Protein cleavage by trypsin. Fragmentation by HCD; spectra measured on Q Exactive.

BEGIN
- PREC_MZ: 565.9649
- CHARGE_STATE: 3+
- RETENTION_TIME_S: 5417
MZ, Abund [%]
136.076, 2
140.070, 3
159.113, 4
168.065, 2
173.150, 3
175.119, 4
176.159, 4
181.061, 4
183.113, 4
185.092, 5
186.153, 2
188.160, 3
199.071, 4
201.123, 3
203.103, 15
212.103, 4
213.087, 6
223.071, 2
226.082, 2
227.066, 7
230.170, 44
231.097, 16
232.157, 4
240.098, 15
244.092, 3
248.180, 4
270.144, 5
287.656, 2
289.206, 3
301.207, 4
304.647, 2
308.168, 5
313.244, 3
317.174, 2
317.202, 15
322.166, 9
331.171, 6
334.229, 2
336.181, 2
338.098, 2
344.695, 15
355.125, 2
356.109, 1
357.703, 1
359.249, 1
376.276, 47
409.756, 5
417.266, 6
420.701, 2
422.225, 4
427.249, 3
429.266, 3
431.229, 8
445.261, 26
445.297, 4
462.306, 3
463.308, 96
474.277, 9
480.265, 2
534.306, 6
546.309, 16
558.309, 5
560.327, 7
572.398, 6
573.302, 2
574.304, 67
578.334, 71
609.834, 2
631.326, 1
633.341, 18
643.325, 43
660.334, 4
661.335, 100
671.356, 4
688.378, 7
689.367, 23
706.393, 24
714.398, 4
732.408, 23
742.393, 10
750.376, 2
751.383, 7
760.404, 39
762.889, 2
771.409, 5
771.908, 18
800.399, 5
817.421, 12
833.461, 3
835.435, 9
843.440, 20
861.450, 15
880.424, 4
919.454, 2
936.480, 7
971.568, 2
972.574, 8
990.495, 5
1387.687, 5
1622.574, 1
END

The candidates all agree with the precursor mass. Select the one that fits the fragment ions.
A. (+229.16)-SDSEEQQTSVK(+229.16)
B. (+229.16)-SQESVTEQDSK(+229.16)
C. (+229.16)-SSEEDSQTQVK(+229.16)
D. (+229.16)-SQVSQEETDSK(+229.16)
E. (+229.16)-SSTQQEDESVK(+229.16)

(+229.16)-SQESVTEQDSK(+229.16), labeled B. Ion matches (b and y): 2 for A, 14 for B, 2 for C, 6 for D and 3 for E.

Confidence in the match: 99%
Labelled peaks:
183.113  int. VT-H2O
201.123  int. VT
203.103  int. TE-CO
213.087  int. TE-H2O
230.170  cleaved tag
231.097  int. TE
232.157  y2^2
244.092  int. QD
289.206  a1
317.202  b1
344.695  y4-H2O^2
359.249  y1-NH3
376.276  y1
417.266  a2
427.249  b2-H2O
445.261  b2
445.297  y2-H2O
463.308  y2
546.309  a3
560.327  y3-H2O
574.304  b3
578.334  y3
633.341  a4
643.325  b4-H2O
661.335  b4
688.378  y4-H2O
689.367  y4-NH3
706.393  y4
732.408  a5
742.393  b5-H2O
760.404  b5
817.421  y5-H2O
833.461  a6
835.435  y5
843.440  b6-H2O
861.450  b6
919.454  y6-NH3
936.480  y6
990.495  b7